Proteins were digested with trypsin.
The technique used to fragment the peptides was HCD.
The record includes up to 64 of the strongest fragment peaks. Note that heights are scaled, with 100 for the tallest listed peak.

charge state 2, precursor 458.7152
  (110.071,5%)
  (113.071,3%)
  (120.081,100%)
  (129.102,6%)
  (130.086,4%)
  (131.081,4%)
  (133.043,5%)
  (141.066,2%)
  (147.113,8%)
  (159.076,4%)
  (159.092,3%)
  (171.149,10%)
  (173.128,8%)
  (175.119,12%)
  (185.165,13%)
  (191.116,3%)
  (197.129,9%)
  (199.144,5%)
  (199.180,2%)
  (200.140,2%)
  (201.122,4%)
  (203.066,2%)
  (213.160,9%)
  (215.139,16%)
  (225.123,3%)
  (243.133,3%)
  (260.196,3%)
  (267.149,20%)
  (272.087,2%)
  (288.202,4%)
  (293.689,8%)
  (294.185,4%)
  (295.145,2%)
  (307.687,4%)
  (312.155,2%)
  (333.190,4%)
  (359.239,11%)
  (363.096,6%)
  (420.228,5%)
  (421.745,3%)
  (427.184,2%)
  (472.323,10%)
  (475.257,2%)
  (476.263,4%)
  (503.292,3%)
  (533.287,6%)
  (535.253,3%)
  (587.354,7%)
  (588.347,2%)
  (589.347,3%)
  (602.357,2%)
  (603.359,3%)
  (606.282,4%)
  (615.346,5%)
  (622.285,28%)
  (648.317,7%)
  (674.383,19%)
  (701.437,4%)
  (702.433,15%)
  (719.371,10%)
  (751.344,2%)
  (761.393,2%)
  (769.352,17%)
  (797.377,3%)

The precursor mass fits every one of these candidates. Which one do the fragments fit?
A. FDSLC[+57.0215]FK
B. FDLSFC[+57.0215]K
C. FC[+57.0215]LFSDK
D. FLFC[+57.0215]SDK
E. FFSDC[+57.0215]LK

Answer: E
How many b and y ions does each candidate match? 3 for A, 2 for B, 2 for C, 2 for D and 7 for E.

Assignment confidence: 0.99
Fragment matches:
* 120.081 = immonium F
* 622.285 = y5
* 267.149 = a2
* 769.352 = y6
* 147.113 = y1
* 129.102 = y1-H2O
* 363.096 = internal SDC[+57.0215]
* 420.228 = y3
* 133.043 = immonium C(cam)
* 130.086 = y1-NH3
* 260.196 = y2
* 535.253 = y4
* 751.344 = y6-H2O
* 295.145 = b2